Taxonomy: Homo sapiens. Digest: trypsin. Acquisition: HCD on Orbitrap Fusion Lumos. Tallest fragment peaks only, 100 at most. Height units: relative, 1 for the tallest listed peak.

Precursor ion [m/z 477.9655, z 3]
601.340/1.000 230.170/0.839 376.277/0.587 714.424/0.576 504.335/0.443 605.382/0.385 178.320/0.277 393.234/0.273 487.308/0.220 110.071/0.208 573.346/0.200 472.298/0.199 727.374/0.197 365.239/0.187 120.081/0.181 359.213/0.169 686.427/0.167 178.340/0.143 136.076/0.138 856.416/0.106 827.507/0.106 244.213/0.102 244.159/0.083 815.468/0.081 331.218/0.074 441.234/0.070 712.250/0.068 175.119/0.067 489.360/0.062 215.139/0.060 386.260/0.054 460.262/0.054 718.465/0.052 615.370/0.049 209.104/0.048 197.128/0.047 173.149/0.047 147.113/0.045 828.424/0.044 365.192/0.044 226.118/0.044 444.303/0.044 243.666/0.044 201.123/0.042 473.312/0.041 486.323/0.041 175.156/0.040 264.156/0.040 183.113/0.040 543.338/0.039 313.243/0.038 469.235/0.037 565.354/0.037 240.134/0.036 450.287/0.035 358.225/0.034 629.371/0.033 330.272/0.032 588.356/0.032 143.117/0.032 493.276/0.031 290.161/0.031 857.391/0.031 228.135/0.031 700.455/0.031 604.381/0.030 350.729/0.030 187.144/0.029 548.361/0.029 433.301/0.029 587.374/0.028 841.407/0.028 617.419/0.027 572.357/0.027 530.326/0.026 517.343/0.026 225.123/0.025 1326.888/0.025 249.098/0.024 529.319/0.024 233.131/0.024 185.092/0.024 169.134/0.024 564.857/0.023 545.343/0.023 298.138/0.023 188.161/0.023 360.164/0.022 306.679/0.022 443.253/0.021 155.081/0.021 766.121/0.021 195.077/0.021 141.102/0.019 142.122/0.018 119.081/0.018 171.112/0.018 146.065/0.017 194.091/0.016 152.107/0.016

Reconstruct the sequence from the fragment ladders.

With m/z 477.9655 and charge 3+, the precursor has a neutral mass of 1430.875 Da.

The y ladder begins at 19.018 (water plus a proton) and is read from the C-terminus:
y1 376.277: +357.259 = K(+229.16)
y2 504.335: +128.058 = Q
y3 605.382: +101.047 = T
y4 718.465: +113.083 = L/I
Interval from the last y ion to the full peptide (MH+): 713.42 = a gap (residues unknown)

b series, N-terminal residue first, counted from a proton (1.007):
b1 359.213: +358.206 = E with the terminal +229.16
b2 472.298: +113.085 = L/I
b3 601.340: +129.042 = E
b4 714.424: +113.084 = L/I
b5 827.507: +113.083 = L/I
Last b -> MH+ - H2O (whole peptide): 586.36 = a gap (residues unknown)

Record: peptide [+229.1629]-EIEILTQK[+229.1629], matched; mass 1430.875 Da, calculated. The masses do not tell L from I, so that choice is not read from the ladders.

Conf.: 99%
Explained peaks: [(601.34, "b3"), (230.17, "whole tag"), (376.28, "y1"), (714.42, "b4"), (504.34, "y2"), (605.38, "y3"), (487.31, "y2-NH3"), (573.35, "a3"), (472.30, "b2"), (359.21, "b1"), (686.43, "a4"), (827.51, "b5"), (244.16, "y2-NH3++"), (331.22, "a1"), (215.14, "internal-LT"), (718.47, "y4"), (197.13, "internal-LT-H2O"), (444.30, "a2"), (486.32, "y2-H2O"), (588.36, "y3-NH3"), (700.46, "y4-H2O"), (350.73, "y4-H2O++"), (187.14, "internal-LT-CO"), (587.37, "y3-H2O")]